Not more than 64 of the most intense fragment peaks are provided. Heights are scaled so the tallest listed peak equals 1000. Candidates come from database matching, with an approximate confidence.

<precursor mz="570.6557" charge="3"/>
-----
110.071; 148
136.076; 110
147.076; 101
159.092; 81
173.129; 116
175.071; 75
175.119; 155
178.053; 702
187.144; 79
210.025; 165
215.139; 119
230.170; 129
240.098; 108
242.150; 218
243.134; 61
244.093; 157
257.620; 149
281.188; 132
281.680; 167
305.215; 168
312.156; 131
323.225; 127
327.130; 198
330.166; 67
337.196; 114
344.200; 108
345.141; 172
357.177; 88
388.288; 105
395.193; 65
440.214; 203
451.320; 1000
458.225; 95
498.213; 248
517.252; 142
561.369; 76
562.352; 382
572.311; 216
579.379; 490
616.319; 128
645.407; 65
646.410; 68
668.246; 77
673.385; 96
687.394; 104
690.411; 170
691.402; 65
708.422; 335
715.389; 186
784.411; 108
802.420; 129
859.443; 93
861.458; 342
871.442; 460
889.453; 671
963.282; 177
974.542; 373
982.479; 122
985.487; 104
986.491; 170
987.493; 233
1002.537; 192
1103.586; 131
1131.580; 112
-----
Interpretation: SSWRVVSSIEQK(tmtpro)
Est. probability: 0.99
Modified residues: a TMTpro tag on K12
Chemical formula: C69[13C]7H125N19[15N]2O23
Error: +1.2 ppm
Share of listed intensity explained: 56%
Cleavages seen: 9 of 11
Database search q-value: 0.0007
Precursor neutral mass: 1708.945 Da
Residues whose order the peaks leave open: W3-R4
Identified fragments: 451.320 = y1, 889.453 = b8, 579.379 = y2, 871.442 = b8-H2O, 562.352 = y2-NH3, 974.542 = a9, 861.458 = a8, 708.422 = y3, 1002.537 = b9, 715.389 = b6, 690.411 = y3-H2O, 305.215 = cleaved tag, 281.680 = y2-NH3++, 517.252 = b4, 312.156 = int(SIE-H2O), 1103.586 = a10, 802.420 = b7, 616.319 = b5, 215.139 = int(IE-CO), 1131.580 = b10, 784.411 = b7-H2O, 687.394 = a6, 147.076 = a2, 458.225 = int(SIEQ), 159.092 = Imm-W, 561.369 = y2-H2O, 175.071 = b2, 330.166 = int(SIE), 691.402 = y3-NH3, 243.134 = int(IE)

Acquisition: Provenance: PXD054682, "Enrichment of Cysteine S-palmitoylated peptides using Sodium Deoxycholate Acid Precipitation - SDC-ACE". Organisms in this study: Acyrthosiphon pisum and Mus musculus. Carbonate membrane enrichment, NEM blocking of free cysteines, Lys-C/trypsin digestion, TMTpro labelling, SDC acid precipitation, DTT de-palmitoylation and iodoacetamide alkylation, high-pH RP fractionation into 20 fractions; nanoLC C18, Orbitrap Exploris 480, HCD. Enzyme used for proteolysis: trypsin. Fragmented by HCD.